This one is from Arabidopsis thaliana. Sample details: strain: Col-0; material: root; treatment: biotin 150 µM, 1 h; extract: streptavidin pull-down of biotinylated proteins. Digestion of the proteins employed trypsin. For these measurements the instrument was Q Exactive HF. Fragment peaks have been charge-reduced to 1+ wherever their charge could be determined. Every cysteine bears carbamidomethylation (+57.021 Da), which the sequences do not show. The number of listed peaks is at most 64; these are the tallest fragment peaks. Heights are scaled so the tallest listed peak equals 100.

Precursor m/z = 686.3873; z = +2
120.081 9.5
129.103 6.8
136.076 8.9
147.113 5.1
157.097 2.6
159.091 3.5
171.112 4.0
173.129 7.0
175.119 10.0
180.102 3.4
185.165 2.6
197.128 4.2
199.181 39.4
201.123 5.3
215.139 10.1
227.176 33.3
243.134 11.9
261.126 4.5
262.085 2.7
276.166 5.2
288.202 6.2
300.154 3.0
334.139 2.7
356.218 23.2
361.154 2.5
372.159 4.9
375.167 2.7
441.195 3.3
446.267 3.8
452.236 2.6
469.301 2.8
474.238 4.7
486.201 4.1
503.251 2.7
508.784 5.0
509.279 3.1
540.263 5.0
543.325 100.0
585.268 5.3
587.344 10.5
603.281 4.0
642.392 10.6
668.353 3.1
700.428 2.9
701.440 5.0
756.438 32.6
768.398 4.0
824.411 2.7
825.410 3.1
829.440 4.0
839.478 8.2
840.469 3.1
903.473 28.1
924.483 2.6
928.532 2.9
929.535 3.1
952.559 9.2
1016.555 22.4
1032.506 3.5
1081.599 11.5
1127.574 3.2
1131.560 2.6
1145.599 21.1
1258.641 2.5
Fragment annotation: y1+ at 175.119 | y2+ at 276.166 | y4+ at 446.267 | y5+ at 543.325 | y6+ at 642.392 | y7+ at 756.438 | y8+ at 903.473 | y8++ at 452.236 | y9+ at 1016.555 | y9++ at 508.784 | y10+ at 1145.599 | b2+ at 227.176 | b3+ at 356.218 | b4+ at 469.301 | b7+ at 829.440 | y8-CH4SO+ at 839.478 | y9-CH4SO+ at 952.559 | y10-CH4SO+ at 1081.599 | y10-H2O+ at 1127.574 | a2+ at 199.181 | int GL at 171.112 | int VP at 197.128 | int LT at 215.139 | int LE at 243.134 | int LM(ox) at 261.126 | int M(ox)N at 262.085 | int M(ox)NV at 361.154 | int LM(ox)N at 375.167 | int LM(ox)NV at 474.238 | int LELM(ox) at 503.251
Match: ILELM(ox)NVPGLTR (99%)
Mass error: +0.6 ppm
Matched intensity: 74%
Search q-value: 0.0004
Precursor neutral mass: 1370.760 Da